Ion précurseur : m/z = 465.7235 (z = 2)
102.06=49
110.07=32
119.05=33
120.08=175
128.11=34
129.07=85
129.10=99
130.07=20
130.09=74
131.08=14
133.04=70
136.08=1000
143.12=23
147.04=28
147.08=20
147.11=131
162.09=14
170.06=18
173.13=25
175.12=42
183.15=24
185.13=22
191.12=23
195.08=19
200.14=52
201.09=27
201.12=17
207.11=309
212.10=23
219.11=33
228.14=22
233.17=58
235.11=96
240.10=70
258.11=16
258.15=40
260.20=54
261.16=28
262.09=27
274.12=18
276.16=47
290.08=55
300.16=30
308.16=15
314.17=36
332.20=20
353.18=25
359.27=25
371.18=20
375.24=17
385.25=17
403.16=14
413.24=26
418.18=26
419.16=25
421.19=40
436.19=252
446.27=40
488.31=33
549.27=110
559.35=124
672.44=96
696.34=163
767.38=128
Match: YAFIC[+57.0215]EK, confident
Mods: carbamidomethylation on C5
Error: +0.8 ppm
Bonds covered: 6 of 6
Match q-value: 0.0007
Species: Bombyx mori
Residues the ladder does not order: none
Ion assignments:
102.06=49 <imm E>
110.07=32 <unknown>
119.05=33 <unknown>
120.08=175 <imm F>
128.11=34 <unknown>
129.07=85 <unknown>
129.10=99 <y1-H2O>
130.07=20 <unknown>
130.09=74 <y1-NH3>
131.08=14 <unknown>
133.04=70 <imm C(cam)>
136.08=1000 <imm Y>
143.12=23 <unknown>
147.04=28 <unknown>
147.08=20 <unknown>
147.11=131 <y1>
162.09=14 <unknown>
170.06=18 <unknown>
173.13=25 <unknown>
175.12=42 <unknown>
183.15=24 <unknown>
185.13=22 <unknown>
191.12=23 <internal AF-CO>
195.08=19 <unknown>
200.14=52 <unknown>
201.09=27 <unknown>
201.12=17 <unknown>
207.11=309 <a2>
212.10=23 <unknown>
219.11=33 <internal AF>
228.14=22 <unknown>
233.17=58 <internal FI-CO>
235.11=96 <b2>
240.10=70 <unknown>
258.11=16 <unknown>
258.15=40 <y2-H2O>
260.20=54 <unknown>
261.16=28 <internal FI>
262.09=27 <internal C[+57.0215]E-CO>
274.12=18 <internal IC[+57.0215]>
276.16=47 <y2>
290.08=55 <internal C[+57.0215]E>
300.16=30 <unknown>
308.16=15 <unknown>
314.17=36 <unknown>
332.20=20 <internal AFI>
353.18=25 <unknown>
359.27=25 <unknown>
371.18=20 <unknown>
375.24=17 <unknown>
385.25=17 <unknown>
403.16=14 <internal IC[+57.0215]E>
413.24=26 <unknown>
418.18=26 <y3-H2O>
419.16=25 <y3-NH3>
421.19=40 <internal FIC[+57.0215]>
436.19=252 <y3>
446.27=40 <unknown>
488.31=33 <unknown>
549.27=110 <y4>
559.35=124 <unknown>
672.44=96 <unknown>
696.34=163 <y5>
767.38=128 <y6>

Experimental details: The analysed material came from Bombyx mori. Protease for the digest: trypsin. Acquisition: HCD on Orbitrap Exploris 480.